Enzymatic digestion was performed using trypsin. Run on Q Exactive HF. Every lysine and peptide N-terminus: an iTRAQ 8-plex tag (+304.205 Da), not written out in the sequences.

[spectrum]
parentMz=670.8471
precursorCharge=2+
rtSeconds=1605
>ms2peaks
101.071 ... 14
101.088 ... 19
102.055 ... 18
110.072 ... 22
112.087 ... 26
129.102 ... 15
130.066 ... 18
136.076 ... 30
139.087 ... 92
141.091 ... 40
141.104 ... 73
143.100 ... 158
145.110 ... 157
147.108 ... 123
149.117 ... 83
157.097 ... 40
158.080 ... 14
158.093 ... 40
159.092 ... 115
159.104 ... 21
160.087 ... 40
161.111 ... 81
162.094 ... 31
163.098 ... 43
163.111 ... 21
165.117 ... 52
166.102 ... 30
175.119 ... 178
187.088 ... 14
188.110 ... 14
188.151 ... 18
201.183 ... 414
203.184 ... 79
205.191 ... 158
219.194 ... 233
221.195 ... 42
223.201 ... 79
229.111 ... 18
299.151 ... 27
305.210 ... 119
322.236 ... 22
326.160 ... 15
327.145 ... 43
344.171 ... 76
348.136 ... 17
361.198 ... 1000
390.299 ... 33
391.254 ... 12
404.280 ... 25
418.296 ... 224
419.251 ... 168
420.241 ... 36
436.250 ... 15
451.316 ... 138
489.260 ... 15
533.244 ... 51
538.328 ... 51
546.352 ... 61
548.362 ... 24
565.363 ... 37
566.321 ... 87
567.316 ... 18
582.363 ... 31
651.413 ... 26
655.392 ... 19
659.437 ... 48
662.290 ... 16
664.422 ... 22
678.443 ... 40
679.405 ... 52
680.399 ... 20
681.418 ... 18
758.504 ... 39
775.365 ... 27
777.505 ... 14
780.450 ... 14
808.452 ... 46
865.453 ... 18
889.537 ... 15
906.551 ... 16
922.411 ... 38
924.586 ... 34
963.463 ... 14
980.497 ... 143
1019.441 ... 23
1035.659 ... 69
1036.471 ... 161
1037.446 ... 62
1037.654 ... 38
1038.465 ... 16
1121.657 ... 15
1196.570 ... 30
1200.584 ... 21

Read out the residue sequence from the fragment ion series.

A neutral mass of 1339.680 Da follows from the precursor at m/z 670.8471 with charge 2+.

Beginning at water plus a proton (19.018), read the y ions from the C-terminus:
y1 175.119: +156.101 = R
y2 361.198: +186.079 = W
y4 533.244: +172.046 = a gap (could be D + G, in either order)
y5 662.290: +129.046 = E
y6 775.365: +113.075 = L/I
MH+ exceeds the last y ion by 565.32, corresponding to a gap (could be F + N, after taking off the terminal +304.21, in either order)

In the b series, reading runs from the N-terminus and begins at a proton (1.007):
b1 419.251: +418.244 = N with the terminal +304.21
b2 566.321: +147.070 = F
b3 679.405: +113.084 = L/I
b4 808.452: +129.047 = E
b6 980.497: +172.045 = a gap (could be D + G, in either order)
Final b -> MH+ less water: 342.18 = a gap (could be R + W, in either order)

Sequence with mass gaps: NFLE(172.045 Da)WR. Read L as L or I.

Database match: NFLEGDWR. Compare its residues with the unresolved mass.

GD accounts for the 172.045 gap (calc. 172.048).
Total: 1339.683 Da calculated, 1339.680 Da from the precursor.

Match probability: 0.99
Explained peaks:
- y1, 175.119
- y2, 361.198
- y4, 533.244
- y5, 662.290
- y6, 775.365
- b1, 419.251
- b2, 566.321
- b3, 679.405
- b4, 808.452
- b6, 980.497
- y1-NH3, 158.093
- y2-NH3, 344.171
- b6-NH3, 963.463
- a1, 391.254
- a2, 538.328
- a3, 651.413
- a4, 780.450
- imm. E, 102.055
- imm. R-NH3, 112.087
- imm. W, 159.092
- intact tag, 305.210